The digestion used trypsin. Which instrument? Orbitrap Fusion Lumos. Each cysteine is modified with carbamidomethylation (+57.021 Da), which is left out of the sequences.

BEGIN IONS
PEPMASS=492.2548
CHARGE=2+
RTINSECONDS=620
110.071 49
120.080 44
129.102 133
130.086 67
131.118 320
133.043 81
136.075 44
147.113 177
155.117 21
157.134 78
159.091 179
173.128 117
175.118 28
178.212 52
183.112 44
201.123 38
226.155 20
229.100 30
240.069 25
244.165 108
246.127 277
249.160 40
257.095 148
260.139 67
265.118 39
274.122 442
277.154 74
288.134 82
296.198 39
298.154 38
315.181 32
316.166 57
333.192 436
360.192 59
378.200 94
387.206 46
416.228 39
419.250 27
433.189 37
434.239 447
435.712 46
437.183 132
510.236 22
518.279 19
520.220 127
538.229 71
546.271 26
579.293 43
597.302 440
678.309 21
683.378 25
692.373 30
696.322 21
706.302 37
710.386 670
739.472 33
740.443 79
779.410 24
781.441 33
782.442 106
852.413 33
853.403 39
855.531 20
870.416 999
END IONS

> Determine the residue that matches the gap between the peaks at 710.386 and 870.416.
Gap of 160.030 observed, consistent with residue mass 160.031 for cysteine (C) with carbamidomethylation.

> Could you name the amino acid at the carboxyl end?
K, lysine.

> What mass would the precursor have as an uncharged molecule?
982.495 Da = 2 × (m/z − 1.00728).

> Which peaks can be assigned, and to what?
y6+ = 870.416, y5+ = 710.386, y3+ = 434.239, b2+ = 274.122, y4+ = 597.302, y2+ = 333.192, a2+ = 246.127, immonium W = 159.091, y1+ = 147.113, y1-H2O+ = 129.102, int(CLY) = 437.183, int(LYT) = 378.200, int(TW) = 288.134, immonium C(cam) = 133.043, int(LY) = 277.154, int(CLYT) = 538.229, int(TW-CO) = 260.139, y1-NH3+ = 130.086, int(LYT-H2O) = 360.192, y2-NH3+ = 316.166, b3+ = 387.206, y6++ = 435.712, immonium Y = 136.075, y4-H2O+ = 579.293, int(LY-CO) = 249.160, int(YT) = 265.118, y3-H2O+ = 416.228, y6-H2O+ = 852.413, y2-H2O+ = 315.181, y5-H2O+ = 692.373

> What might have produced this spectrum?
ICLYTWK
Probability: 0.99

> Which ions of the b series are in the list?
b2 and b3.

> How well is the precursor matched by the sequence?
The m/z should be 492.2546 in theory, so the error is +0.4 ppm.

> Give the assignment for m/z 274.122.
The signal at m/z 274.122 is annotated b2+: the first 2 residues (IC), charge 1+.

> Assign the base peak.
The peak at m/z 870.416 is assigned to y6+, which represents the last 6 residues (CLYTWK), charge 1+.